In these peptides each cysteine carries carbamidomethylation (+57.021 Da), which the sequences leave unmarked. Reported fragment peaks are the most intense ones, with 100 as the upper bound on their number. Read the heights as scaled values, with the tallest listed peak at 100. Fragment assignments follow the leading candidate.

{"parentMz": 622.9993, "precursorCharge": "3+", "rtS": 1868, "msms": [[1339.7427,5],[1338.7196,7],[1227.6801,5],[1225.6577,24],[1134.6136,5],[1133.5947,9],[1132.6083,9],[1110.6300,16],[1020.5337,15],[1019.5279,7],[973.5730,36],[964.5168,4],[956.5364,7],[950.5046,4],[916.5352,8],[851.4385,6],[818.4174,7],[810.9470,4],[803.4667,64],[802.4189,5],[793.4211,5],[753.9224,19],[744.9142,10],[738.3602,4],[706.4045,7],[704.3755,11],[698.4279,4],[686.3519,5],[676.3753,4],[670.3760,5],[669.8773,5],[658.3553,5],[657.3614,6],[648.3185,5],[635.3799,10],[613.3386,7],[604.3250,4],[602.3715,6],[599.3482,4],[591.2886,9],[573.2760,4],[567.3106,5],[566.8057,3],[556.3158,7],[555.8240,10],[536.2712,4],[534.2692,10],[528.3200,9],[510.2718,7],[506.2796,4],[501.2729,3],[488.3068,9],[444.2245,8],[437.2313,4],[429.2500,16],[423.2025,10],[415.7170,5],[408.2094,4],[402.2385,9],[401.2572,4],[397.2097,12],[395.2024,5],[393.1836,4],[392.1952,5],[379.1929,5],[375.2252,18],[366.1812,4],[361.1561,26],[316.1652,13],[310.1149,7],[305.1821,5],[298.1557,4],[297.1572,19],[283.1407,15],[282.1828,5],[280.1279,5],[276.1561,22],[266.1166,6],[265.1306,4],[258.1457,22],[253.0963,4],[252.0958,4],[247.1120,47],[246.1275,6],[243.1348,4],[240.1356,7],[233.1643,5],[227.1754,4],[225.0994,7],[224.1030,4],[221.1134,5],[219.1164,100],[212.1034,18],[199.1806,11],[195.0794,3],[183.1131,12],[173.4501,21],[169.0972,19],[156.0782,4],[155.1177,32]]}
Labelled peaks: 276.1561 = y2, 375.2252 = y3, 488.3068 = y4, 635.3799 = y5, 706.4045 = y6, 803.4667 = y7, 402.2385 = y7++, 973.5730 = y9, 1110.6300 = y10, 555.8240 = y10++, 1225.6577 = y11, 613.3386 = y11++, 669.8773 = y12++, 753.9224 = y14++, 810.9470 = y15++, 247.1120 = b2, 361.1561 = b3, 258.1457 = y2-H2O, 956.5364 = y9-NH3, 604.3250 = y11-H2O++, 744.9142 = y14-H2O++, 802.4189 = y15-NH3++, 183.1131 = b2-CH4SO, 297.1572 = b3-CH4SO, 738.3602 = b14-NH3++, 219.1164 = a2, 169.0972 = internal PA, 212.1034 = internal NP, 225.0994 = internal N(deam)H-CO, 253.0963 = internal N(deam)H, 282.1828 = internal PAI, 283.1407 = internal NPA, 310.1149 = internal N(deam)HG, 316.1652 = internal PAF, 366.1812 = internal IN(deam)H, 397.2097 = internal PAIN(deam), 423.2025 = internal IN(deam)HG, 429.2500 = internal LPAF, 528.3200 = internal PAFLV, 534.2692 = internal PAIN(deam)H, 591.2886 = internal PAIN(deam)HG, 657.3614 = internal PAFLVE, 670.3760 = y12++ 13C
Proposed sequence: M(ox)VNPAIN(deam)HGLPAFLVEK (confidence 99%)
Share of listed intensity explained: 66%
Bond coverage: 12 of 16
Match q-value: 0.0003
Organism: Fusobacterium nucleatum
Neutral mass: 1865.976 Da
Order taken from the database: M1-V2, P4-A5, G9-L10, E16-K17

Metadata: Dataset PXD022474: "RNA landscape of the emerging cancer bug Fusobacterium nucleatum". organism=Fusobacterium nucleatum subsp. nucleatum ATCC 23726. Sample conditions: strain: ATCC 23726. The digesting enzyme was trypsin. Acquisition: HCD on Orbitrap Fusion.